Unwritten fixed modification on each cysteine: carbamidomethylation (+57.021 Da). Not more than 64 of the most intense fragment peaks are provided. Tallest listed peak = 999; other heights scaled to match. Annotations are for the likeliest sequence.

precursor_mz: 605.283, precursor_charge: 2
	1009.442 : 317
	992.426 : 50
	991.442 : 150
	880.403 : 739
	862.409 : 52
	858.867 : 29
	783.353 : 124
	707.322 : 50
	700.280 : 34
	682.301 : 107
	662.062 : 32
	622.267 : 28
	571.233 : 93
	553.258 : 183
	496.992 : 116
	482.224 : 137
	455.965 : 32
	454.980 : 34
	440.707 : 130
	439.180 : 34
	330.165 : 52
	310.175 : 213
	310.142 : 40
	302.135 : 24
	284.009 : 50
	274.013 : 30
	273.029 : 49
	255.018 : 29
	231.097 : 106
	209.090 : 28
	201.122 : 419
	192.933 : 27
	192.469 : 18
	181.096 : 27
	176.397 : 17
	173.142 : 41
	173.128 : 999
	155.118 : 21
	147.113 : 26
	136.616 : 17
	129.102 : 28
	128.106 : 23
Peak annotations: 147.113 [y1 +K]; 310.175 [y2 +Y]; 482.224 [y4 +GD]; 553.258 [y5 +A]; 682.301 [y6 +E]; 783.353 [y7 +T]; 880.403 [y8 +P]; 440.707 [y8(2+)]; 1009.442 [y9 +E]; 201.122 [b2 +TV]; 330.165 [b3 +E]; 129.102 [y1-H2O]; 991.442 [y9-H2O]; 992.426 [y9-NH3]; 173.128 [a2]; 231.097 [internal-TE]; 302.135 [internal-TEA]; 571.233 [internal-PTEAGD]
Matches:
  TVEPTEAGDYK (confidence 0.99)
Calculated monoisotopic mass: 1208.5561 Da
Bonds covered: 8 of 10
Taxon: Homo sapiens

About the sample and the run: Taxon: Homo sapiens. Peptides were fragmented with HCD.